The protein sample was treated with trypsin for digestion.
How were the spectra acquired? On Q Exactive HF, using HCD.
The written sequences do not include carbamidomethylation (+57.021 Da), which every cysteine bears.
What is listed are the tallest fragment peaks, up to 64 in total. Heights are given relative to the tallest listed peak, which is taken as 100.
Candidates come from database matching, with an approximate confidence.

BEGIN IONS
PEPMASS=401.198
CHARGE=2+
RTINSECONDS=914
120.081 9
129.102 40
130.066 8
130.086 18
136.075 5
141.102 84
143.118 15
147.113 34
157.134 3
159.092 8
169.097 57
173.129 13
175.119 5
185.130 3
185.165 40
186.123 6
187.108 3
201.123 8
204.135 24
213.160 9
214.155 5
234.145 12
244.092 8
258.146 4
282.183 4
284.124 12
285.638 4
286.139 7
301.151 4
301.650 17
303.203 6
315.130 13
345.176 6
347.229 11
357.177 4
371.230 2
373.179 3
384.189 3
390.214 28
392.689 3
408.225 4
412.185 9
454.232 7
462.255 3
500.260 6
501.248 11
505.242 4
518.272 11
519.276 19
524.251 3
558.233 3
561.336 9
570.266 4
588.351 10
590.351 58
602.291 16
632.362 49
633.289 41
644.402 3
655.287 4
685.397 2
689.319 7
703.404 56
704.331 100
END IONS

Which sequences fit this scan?
PADQWGK
Chance of being right: 99%

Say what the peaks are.
147.113 = y1 | 204.135 = y2 | 390.214 = y3 | 518.272 = y4 | 704.331 = y6 | 169.097 = b2 | 284.124 = b3 | 412.185 = b4 | 655.287 = b6 | 129.102 = y1-H2O | 130.086 = y1-NH3 | 186.123 = y2-H2O | 187.108 = y2-NH3 | 500.260 = y4-H2O | 501.248 = y4-NH3 | 141.102 = a2 | 384.189 = a4 | 392.689 = precursor-NH3++ | 244.092 = int. DQ | 315.130 = int. ADQ | 159.092 = imm W

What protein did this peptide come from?
Ig-like domain-containing protein (F2P81_022960, A0A6A4RW59), residues 125 to 131 (not unique: other genes encoding it, 7).